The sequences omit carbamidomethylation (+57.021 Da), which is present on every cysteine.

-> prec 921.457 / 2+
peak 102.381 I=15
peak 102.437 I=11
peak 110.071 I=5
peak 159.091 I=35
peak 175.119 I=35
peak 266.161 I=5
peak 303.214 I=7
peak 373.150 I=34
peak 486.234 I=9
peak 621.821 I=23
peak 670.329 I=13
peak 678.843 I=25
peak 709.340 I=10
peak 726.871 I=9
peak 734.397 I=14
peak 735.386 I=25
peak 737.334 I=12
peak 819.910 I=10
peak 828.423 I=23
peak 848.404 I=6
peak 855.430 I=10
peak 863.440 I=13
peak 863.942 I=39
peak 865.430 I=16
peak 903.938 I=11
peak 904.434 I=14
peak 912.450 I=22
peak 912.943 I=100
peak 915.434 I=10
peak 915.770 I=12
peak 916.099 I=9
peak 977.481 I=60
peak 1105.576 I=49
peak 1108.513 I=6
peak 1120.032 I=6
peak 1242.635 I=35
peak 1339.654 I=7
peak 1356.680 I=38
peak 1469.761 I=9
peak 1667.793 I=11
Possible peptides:
- DAWLNHKNECSAIKR [99%]
Explained intensity: 89%
Cleavages seen: 11 of 14
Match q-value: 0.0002
From protein: Histone-lysine N-methyltransferase SMYD1 (SMYD1, Q8NB12)
Residues whose order the peaks leave open: C10-I13
Peak assignments:
peak 102.381 I=15 (unknown)
peak 102.437 I=11 (unknown)
peak 110.071 I=5 (Imm-H)
peak 159.091 I=35 (Imm-W)
peak 175.119 I=35 (y1)
peak 266.161 I=5 (int(HK))
peak 303.214 I=7 (y2)
peak 373.150 I=34 (b3)
peak 486.234 I=9 (b4)
peak 621.821 I=23 (y10 2+)
peak 670.329 I=13 (y11-NH3 2+)
peak 678.843 I=25 (y11 2+)
peak 709.340 I=10 (a6)
peak 726.871 I=9 (y12-NH3 2+)
peak 734.397 I=14 (y6)
peak 735.386 I=25 (y12 2+)
peak 737.334 I=12 (b6)
peak 819.910 I=10 (y13-NH3 2+)
peak 828.423 I=23 (y13 2+)
peak 848.404 I=6 (b7-NH3)
peak 855.430 I=10 (y14-NH3 2+)
peak 863.440 I=13 (y7)
peak 863.942 I=39 (y14 2+)
peak 865.430 I=16 (b7)
peak 903.938 I=11 (unknown)
peak 904.434 I=14 (unknown)
peak 912.450 I=22 (precursor-H2O 2+)
peak 912.943 I=100 (precursor-NH3 2+)
peak 915.434 I=10 (unknown)
peak 915.770 I=12 (unknown)
peak 916.099 I=9 (unknown)
peak 977.481 I=60 (y8)
peak 1105.576 I=49 (y9)
peak 1108.513 I=6 (b9)
peak 1120.032 I=6 (unknown)
peak 1242.635 I=35 (y10)
peak 1339.654 I=7 (y11-NH3)
peak 1356.680 I=38 (y11)
peak 1469.761 I=9 (y12)
peak 1667.793 I=11 (b14)

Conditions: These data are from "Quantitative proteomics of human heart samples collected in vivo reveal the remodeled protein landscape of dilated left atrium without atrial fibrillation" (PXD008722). The sample was obtained from Homo sapiens. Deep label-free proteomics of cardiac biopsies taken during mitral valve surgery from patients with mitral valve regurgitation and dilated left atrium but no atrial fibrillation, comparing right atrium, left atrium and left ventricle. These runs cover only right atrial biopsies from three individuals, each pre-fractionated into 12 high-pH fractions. Sample details: material: right atrium biopsy; clinical group: mitral valve regurgitation; fraction: 9. Digestion enzyme: trypsin. Run on Q Exactive, fragmented with HCD.